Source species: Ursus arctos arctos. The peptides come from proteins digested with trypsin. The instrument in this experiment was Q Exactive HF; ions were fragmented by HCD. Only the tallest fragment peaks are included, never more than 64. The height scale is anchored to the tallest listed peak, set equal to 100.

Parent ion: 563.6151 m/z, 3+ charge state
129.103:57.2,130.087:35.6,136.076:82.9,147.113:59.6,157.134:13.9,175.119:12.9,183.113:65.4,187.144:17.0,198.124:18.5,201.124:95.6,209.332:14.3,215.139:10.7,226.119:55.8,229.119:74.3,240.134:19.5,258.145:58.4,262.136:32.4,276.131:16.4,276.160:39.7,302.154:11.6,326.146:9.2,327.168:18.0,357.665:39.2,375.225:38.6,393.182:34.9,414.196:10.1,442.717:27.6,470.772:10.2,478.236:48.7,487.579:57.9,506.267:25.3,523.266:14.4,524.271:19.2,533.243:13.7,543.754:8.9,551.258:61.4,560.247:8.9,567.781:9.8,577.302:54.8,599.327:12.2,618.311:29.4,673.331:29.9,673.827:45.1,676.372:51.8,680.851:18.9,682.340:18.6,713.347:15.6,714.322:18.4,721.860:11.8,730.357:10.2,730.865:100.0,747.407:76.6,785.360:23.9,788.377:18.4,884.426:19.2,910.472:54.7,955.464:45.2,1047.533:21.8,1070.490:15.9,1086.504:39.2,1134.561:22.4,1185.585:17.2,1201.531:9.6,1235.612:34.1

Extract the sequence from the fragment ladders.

Precursor m/z = 563.6151, charge = 3+, neutral mass = 1687.823 Da.

The y ions, taken from the C-terminus, build up from water plus a proton (19.018):
y1 147.113: +128.095 = K
y2 276.160: +129.047 = E
y3 375.225: +99.065 = V
y4 506.267: +131.042 = M
y5 577.302: +71.035 = A
y6 676.372: +99.070 = V
y7 747.407: +71.035 = A
y8 910.472: +163.065 = Y
y9 1047.533: +137.061 = H
y10 1134.561: +87.028 = S
y11 1235.612: +101.051 = T
Beyond the last y ion, up to the whole peptide (MH+): 453.22 = a gap, not read here

Partial sequence: [453.22]TSHYAVAMVEK.

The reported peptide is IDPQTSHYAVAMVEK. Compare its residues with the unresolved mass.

The gap of 453.22 is IDPQ, calculated 453.222.
The peptide's calculated mass is 1687.824 Da.

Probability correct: 99%
Peaks accounted for: {"129.103": "y1-H2O", "130.087": "y1-NH3", "136.076": "Y immonium", "147.113": "y1", "198.124": "int. PQ-CO", "201.124": "a2", "226.119": "int. PQ", "229.119": "b2", "258.145": "y2-H2O", "276.160": "y2", "302.154": "int. VAM", "326.146": "int. TSH", "327.168": "int. PQT", "375.225": "y3", "414.196": "int. PQTS", "487.579": "y13+++", "506.267": "y4", "524.271": "y9++", "551.258": "int. PQTSH", "567.781": "y10++", "577.302": "y5", "618.311": "y11++", "673.331": "y12-H2O++", "673.827": "y12-NH3++", "676.372": "y6", "682.340": "y12++", "714.322": "int. PQTSHY", "721.860": "y13-H2O++", "730.865": "y13++", "747.407": "y7", "788.377": "y14++", "910.472": "y8", "1047.533": "y9", "1134.561": "y10", "1235.612": "y11"}